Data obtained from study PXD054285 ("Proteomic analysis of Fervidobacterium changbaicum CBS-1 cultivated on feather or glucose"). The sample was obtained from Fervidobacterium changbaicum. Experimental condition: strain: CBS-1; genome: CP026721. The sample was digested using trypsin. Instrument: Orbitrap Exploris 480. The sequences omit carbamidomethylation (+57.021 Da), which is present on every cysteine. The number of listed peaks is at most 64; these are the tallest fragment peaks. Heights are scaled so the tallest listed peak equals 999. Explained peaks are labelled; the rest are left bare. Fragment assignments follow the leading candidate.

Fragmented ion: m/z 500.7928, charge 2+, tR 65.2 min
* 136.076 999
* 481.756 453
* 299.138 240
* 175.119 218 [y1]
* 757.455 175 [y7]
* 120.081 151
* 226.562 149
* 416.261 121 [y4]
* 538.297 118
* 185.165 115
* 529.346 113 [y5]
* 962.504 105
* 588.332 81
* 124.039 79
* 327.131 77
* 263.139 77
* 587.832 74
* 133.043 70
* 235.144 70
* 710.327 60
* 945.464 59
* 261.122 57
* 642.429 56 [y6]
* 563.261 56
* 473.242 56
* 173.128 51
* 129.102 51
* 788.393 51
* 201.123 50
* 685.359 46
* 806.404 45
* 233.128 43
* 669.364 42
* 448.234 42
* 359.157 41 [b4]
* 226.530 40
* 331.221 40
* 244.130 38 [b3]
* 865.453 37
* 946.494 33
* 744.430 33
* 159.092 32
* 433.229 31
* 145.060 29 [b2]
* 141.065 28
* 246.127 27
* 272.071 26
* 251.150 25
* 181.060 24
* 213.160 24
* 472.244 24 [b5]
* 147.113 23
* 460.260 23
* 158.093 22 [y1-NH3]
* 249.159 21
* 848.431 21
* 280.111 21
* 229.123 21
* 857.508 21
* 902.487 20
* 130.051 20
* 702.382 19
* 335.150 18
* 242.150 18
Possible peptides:
- SGVDLIGIAR 99%
Mods: none
Theoretical neutral mass: 999.5713 Da
Mass error: -0.2 ppm
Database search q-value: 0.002
Protein match: peptidoglycan glycosyltransferase (CBS1_03150, A0ABX5QR04)
Position in protein: 85-94
Species: Fervidobacterium changbaicum
Specificity: one end was not made by the enzyme